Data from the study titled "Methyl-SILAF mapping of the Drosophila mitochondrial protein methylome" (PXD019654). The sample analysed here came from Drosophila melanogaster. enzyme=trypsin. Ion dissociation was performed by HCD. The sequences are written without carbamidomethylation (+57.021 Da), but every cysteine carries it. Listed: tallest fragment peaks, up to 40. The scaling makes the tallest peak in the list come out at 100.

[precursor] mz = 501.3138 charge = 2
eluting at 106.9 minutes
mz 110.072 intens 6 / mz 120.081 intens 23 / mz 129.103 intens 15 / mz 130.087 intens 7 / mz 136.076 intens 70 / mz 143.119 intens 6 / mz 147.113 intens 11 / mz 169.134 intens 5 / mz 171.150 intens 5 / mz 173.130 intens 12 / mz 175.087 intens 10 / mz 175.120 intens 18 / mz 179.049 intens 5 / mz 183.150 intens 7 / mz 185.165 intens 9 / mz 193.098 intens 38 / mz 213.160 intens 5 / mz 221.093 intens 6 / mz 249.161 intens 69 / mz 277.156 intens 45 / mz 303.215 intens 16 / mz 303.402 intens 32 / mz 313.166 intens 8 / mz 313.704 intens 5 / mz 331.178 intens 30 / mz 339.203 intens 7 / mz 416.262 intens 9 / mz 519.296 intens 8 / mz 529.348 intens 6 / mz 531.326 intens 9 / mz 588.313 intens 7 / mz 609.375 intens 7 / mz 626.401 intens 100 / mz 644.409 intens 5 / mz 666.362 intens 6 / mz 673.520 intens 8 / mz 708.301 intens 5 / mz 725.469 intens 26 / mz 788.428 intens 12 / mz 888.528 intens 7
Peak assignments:
136.076 immonium Y
175.120 y1+
249.161 a2+
277.156 b2+
313.704 y5++
339.203 int PIQ
416.262 y3+
529.348 y4+
609.375 y5-NH3+
626.401 y5+
725.469 y6+
888.528 y7+
Hits:
1. LYVPIQLR 99%
Modified residues: none
Theoretical neutral mass: 1000.6070 Da
Precursor mass error: +6.1 ppm
Share of listed intensity explained: 54%
Cleavages seen: 6 of 7
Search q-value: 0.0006
Taxon: Drosophila melanogaster
Measured neutral mass: 1000.613 Da
Peptide ends: one end was not made by the enzyme
Residues whose order the peaks leave open: Q6-L7